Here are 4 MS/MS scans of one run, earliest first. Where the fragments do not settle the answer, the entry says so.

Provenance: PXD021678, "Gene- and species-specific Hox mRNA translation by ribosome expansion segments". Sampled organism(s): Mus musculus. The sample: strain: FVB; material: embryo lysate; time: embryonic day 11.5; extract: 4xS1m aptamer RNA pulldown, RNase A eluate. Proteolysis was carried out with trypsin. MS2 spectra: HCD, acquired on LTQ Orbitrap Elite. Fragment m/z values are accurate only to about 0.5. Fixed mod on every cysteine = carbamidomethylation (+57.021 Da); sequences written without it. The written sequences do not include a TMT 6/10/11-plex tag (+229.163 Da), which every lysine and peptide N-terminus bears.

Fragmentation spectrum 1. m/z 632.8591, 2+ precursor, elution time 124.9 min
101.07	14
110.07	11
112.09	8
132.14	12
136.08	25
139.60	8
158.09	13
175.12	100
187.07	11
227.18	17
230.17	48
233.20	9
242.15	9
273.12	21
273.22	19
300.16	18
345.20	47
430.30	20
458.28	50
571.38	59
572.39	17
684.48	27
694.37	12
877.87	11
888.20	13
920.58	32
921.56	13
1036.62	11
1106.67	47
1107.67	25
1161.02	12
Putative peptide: DILIQYDR
Confidence: 0.80
Other contenders: another sequence or form [0.20]
Peak labels: {"imm Y": 136.08, "y(1)-NH3+": 158.09, "y(1)+": 175.12, "y(2)-NH3+": 273.12, "b(1)+": 345.20, "a(2)+": 430.30, "b(2)+": 458.28, "b(3)+": 571.38, "b(3)+ isotope": 572.39, "b(4)+": 684.48, "y(5)+": 694.37, "y(7)+": 920.58, "y(7)+ isotope": 921.56}

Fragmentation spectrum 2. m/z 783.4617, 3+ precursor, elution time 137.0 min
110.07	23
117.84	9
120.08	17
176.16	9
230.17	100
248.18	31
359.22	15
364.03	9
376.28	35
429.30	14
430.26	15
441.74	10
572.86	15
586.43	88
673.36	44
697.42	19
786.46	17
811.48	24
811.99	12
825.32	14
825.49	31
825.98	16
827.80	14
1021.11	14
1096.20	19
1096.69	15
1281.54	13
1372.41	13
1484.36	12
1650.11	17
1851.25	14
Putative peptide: EAQDIKFTEEIPLK
Confidence: 0.95
Other contenders: nothing close
Mods: only the fixed ones; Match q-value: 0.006; Order taken from the database: Q3-D4, K6-E10, P12-L13
Peak labels: {"imm F": 120.08, "b(1)+": 359.22, "y(1)+": 376.28, "b(2)+": 430.26, "y(3)+": 586.43, "b(4)+": 673.36, "b(5)+": 786.46, "y(5)-NH3+": 811.48, "b(10)++": 825.49}

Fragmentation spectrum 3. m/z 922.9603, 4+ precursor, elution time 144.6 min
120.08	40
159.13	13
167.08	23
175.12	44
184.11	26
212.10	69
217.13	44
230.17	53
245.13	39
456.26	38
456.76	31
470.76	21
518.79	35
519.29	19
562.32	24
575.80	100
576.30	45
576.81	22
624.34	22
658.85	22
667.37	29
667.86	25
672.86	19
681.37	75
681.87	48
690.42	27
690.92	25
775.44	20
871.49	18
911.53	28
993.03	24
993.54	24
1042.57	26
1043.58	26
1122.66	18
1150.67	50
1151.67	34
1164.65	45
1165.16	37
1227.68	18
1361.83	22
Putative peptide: ERYNFPNPNPFVEDDMDKNEIASVAYR
Confidence: 0.90
Other contenders: nothing close
Mods: only the fixed ones; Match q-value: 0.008; Order taken from the database: E1-P6, P10-F11, E13-D17, K18-Y26
Peak labels: {"imm F": 120.08, "y(1)+": 175.12, "b(6)++": 518.79, "b(7)++": 575.80, "b(8)++": 624.34, "b(9)++": 681.37, "y(10)++": 690.42, "b(4)-NH3+": 775.44, "a(5)+ or y(22)-H2O+++": 911.53, "y(15)++": 993.03, "y(16)++": 1042.57, "a(7)+": 1122.66, "b(7)+": 1150.67, "b(7)+ isotope": 1151.67, "y(18)++": 1164.65, "b(9)+ or y(10)-H2O+": 1361.83}

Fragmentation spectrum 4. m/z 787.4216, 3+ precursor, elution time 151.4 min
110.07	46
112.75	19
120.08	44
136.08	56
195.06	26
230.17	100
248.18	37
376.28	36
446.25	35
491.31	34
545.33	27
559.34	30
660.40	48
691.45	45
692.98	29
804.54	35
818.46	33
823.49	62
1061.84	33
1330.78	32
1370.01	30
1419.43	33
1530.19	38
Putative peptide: TDITYPAGFM[+15.9949]DVISIDK
Confidence: 0.98
Other contenders: nothing close
Mods: oxidation on M10; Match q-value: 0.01; Order taken from the database: T1-D2, P6-V12, S14-I15
Peak labels: {"imm F": 120.08, "imm Y": 136.08, "y(1)+": 376.28, "b(2)+": 446.25, "y(2)+": 491.31, "b(3)+": 559.34, "b(4)+": 660.40, "y(4)+": 691.45, "y(5)+": 804.54, "b(5)+": 823.49}